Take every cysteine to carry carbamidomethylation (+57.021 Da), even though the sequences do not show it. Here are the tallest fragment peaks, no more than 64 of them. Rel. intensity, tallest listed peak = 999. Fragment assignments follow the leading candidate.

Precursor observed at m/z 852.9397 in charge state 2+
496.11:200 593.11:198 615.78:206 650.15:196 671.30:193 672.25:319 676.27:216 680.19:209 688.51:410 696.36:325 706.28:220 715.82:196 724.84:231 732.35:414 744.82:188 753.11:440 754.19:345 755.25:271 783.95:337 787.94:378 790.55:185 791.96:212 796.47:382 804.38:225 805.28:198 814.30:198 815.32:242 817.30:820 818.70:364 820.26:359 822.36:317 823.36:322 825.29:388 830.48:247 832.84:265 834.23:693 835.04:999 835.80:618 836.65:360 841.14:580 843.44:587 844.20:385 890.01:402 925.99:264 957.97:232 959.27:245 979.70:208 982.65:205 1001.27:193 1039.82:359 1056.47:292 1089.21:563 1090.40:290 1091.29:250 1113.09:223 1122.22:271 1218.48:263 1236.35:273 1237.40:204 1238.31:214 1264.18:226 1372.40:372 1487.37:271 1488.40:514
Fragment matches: p-H2O++ at 843.44, y10 at 1089.21, y7 at 753.11, y13++ at 732.35, y8 at 890.01, y14++ at 796.47, b12 at 1372.40, y6 at 696.36, y10 isotope at 1090.40, y11 at 1236.35, b13 at 1487.37, b7 at 815.32, y11 isotope at 1237.40, y4 at 496.11, y9-NH3 at 1001.27
Call: LQNLFAQHGTVYDAK
Match probability: 0.99
Molecular formula: C77H117N21O23
Calculated monoisotopic mass: 1703.8631 Da
Share of listed intensity explained: 25%
Backbone bonds with an ion: 10 of 14
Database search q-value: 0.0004
Species: Ceratopteris richardii
Residues whose order the peaks leave open: N3-L4, A6-Q7, T10-V11, A14-K15

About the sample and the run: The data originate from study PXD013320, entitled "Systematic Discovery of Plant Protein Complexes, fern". organism=Ceratopteris richardii. Recorded for this sample: run type: fraction series; material: frond extract; extract: native extract, size exclusion chromatography. Cleaved with trypsin. Instrument = Orbitrap Fusion. The fragment scans are low resolution (about ±0.5 m/z).